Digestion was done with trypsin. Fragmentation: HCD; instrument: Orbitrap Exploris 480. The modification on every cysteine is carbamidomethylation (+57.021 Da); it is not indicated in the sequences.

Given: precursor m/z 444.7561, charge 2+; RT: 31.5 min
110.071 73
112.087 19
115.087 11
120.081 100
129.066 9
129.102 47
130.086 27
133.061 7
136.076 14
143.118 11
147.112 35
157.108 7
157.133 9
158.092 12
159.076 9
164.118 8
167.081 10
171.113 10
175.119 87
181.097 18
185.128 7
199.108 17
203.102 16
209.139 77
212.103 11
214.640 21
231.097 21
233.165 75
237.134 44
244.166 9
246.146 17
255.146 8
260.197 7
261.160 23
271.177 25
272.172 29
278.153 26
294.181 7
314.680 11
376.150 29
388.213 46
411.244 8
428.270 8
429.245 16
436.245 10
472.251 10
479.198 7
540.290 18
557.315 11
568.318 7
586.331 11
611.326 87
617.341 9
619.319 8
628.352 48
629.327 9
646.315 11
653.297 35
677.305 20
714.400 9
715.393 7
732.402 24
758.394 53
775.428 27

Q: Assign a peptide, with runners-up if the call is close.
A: LFAERPR
Estimated probability: 99%

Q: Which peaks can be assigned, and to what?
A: 112.087 is Imm-R-17, 120.081 is Imm-F, 157.108 is y1-18, 158.092 is y1-17, 175.119 is y1, 233.165 is a2, 255.146 is y2-17, 261.160 is b2, 272.172 is y2, 314.680 is y5^2, 388.213 is y6^2, 411.244 is y3-17, 428.270 is y3, 436.245 is prec-17^2, 540.290 is y4-17, 557.315 is y4, 611.326 is y5-17, 617.341 is b5, 628.352 is y5, 714.400 is b6, 758.394 is y6-17, 775.428 is y6

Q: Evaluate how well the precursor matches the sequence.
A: Taking 444.7561 as the calculated m/z, the error equals -0.1 ppm.

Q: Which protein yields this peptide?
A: glutathione transferase (BnaCnng19060D, A0A078ILW4, Brassica napus), residues 188 to 194.

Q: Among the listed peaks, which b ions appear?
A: b2, b5 and b6.

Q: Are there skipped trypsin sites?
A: Missed sites: 0.